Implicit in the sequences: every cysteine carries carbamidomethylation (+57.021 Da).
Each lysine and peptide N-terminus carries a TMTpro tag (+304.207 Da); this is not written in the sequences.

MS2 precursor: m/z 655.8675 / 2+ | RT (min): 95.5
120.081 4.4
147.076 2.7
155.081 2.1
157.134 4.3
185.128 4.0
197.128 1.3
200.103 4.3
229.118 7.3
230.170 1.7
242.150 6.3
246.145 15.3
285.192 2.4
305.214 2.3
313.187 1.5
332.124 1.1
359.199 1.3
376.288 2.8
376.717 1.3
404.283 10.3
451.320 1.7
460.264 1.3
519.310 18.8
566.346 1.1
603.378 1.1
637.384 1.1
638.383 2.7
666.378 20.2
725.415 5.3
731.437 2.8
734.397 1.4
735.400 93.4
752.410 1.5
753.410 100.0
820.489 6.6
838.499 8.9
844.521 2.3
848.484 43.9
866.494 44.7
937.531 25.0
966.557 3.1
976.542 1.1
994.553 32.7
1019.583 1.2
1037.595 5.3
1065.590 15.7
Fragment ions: {"246.145": "y(2) +LN", "404.283": "b(1) +V", "519.310": "b(2) +D", "666.378": "b(3) +F", "753.410": "b(4) +S", "866.494": "b(5) +L", "937.531": "b(6) +A", "994.553": "b(7) +G", "1065.590": "b(8) +A", "229.118": "y(2)-NH3", "735.400": "b(4)-H2O", "848.484": "b(5)-H2O", "976.542": "b(7)-H2O", "376.288": "a(1)", "638.383": "a(3)", "725.415": "a(4)", "838.499": "a(5)", "966.557": "a(7)", "1037.595": "a(8)", "157.134": "int(LA-CO)", "185.128": "int(LA)", "200.103": "int(AGA)", "242.150": "int(LAG)", "313.187": "int(LAGA)", "120.081": "Imm-F", "305.214": "tag ion"}
Candidate: VDFSLAGALN
Chance of being right: 99%
Modifications: only the fixed ones | Elemental formula: C53[13C]7H96N12[15N]2O18 | Precursor mass error: +0.1 ppm | Explained intensity: 93% | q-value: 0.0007 | From protein: Glial fibrillary acidic protein (Gfap, P47819) | Location: 48-57 | Neutral mass: 1309.720 Da | Specificity: one end was not made by the enzyme | Order not fixed by the main ion series: L9-N10

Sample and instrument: Derived from Rattus norvegicus. Recorded for this sample: material: hippocampus; time: aged (70 weeks old at start); tmt mix: ethanol gavage and water gavage rats; fraction: 6. Proteins were subjected to digestion with trypsin. Data were collected on Q Exactive HF.